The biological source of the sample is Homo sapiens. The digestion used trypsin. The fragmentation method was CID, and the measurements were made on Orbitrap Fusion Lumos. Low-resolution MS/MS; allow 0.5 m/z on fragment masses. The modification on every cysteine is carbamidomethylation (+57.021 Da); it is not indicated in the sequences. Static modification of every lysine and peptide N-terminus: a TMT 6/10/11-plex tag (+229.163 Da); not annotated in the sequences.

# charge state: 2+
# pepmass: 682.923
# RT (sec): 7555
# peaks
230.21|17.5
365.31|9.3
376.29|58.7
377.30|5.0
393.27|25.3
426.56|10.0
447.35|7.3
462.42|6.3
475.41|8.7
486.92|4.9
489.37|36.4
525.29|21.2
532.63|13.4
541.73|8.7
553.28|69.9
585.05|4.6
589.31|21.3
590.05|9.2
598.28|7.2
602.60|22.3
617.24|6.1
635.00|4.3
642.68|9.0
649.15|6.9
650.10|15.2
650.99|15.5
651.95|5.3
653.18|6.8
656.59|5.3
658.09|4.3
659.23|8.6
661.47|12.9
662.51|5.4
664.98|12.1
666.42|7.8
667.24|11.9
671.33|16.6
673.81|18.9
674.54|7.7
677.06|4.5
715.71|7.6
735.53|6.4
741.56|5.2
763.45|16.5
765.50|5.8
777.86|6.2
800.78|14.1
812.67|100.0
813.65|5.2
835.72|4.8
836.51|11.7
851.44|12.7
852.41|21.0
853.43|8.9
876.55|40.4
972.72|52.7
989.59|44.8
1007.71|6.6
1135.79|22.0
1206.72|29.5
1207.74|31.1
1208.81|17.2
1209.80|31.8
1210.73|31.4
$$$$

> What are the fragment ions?
376.29  y1 +K
489.37  y2 +I
602.60  y3 +L
715.71  y4 +L
812.67  y5 +P
972.72  y6 +C
486.92  y6++
393.27  b1 +Y
553.28  b2 +C
763.45  b4 +PL
876.55  b5 +L
989.59  b6 +I
365.31  a1
525.29  a2
735.53  a4
673.81  precursor-H2O++
377.30  y1 13C
813.65  y5 13C

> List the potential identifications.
{"YCPLLIK": 0.99}

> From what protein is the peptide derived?
Protein zer-1 homolog (ZER1, Q7Z7L7), residues 717 to 723.

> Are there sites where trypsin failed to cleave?
Missed cleavages: none.

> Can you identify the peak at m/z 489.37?
The ion at m/z 489.37 is y2, corresponding to the last 2 residues (IK), charge 1+.

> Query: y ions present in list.
y1, y2, y3, y4, y5 and y6.